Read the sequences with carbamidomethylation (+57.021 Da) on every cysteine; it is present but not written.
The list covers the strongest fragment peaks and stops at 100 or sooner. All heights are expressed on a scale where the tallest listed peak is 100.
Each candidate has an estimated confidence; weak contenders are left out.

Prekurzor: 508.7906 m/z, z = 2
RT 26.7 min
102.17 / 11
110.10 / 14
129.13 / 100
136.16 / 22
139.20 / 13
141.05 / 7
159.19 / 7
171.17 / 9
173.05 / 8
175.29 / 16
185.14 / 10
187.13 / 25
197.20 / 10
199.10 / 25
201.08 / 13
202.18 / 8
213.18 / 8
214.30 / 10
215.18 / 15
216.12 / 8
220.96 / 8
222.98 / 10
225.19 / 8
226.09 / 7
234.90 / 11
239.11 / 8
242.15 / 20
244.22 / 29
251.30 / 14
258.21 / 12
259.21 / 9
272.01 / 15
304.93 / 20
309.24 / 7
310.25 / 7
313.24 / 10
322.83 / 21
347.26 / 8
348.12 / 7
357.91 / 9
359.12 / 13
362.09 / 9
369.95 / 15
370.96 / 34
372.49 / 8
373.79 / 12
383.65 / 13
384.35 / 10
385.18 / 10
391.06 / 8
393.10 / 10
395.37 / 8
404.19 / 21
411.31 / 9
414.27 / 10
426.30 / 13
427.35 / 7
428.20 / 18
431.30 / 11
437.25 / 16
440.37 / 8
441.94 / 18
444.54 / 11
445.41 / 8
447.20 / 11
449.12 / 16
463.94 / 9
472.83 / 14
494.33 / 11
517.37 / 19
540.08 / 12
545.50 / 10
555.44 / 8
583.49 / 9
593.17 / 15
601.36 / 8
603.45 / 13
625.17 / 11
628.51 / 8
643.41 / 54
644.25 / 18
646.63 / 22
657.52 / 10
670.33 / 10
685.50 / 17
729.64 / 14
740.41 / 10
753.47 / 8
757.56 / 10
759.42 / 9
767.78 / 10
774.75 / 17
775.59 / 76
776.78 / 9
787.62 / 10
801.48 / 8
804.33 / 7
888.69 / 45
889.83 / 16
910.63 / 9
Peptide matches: {"KLQ(+0.98)ELGATR": "99%"}
Chemical formula: C43H77N13O15 | Theoretical neutral mass: 1015.5662 Da | Explained intensity: 20% | Observed mass: 1015.567 Da | Residues whose order the peaks leave open: A7-T8
Peak labels: {"y(7)": 775.59, "y(8)": 888.69, "y(6)": 646.63, "y(4)": 404.19, "b(2)": 242.15, "y(5)": 517.37, "y(8) isotope": 889.83, "y(1)": 175.29, "b(6)": 670.33, "a(2)": 214.30, "y(7) isotope": 776.78, "b(2)-NH3": 225.19, "y(3)": 347.26}

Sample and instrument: The proteins were cleaved with trypsin. Which fragmentation method? HCD. Fragment m/z values are accurate only to about 0.5.